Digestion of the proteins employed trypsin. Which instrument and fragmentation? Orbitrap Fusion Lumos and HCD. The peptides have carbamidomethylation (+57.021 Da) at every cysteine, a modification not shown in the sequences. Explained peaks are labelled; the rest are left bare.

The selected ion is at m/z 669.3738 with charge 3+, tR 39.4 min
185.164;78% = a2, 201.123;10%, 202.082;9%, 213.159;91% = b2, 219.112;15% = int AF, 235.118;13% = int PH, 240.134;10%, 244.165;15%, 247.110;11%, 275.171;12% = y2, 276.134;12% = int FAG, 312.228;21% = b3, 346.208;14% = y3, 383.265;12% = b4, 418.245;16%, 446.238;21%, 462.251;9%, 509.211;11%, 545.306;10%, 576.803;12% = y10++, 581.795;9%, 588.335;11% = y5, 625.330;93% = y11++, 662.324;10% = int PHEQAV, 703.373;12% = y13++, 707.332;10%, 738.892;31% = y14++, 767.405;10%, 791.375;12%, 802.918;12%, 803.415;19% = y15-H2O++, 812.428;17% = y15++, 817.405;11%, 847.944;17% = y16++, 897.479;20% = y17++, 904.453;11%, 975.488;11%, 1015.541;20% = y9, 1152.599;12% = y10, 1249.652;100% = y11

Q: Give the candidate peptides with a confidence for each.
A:
* IVVAFAGVPHEQAVELAQK (confidence 0.99)

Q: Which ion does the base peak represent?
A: m/z 1249.652, ion y11, the last 11 residues (PHEQAVELAQK), charge 1+.

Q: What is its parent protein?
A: Mitochondrial-processing peptidase subunit alpha (CTHT_0026780, G0S6M9, Chaetomium thermophilum), residues 228 to 246.

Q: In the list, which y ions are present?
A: y2, y3, y5, y9, y10, y11, y13, y14, y15, y16 and y17.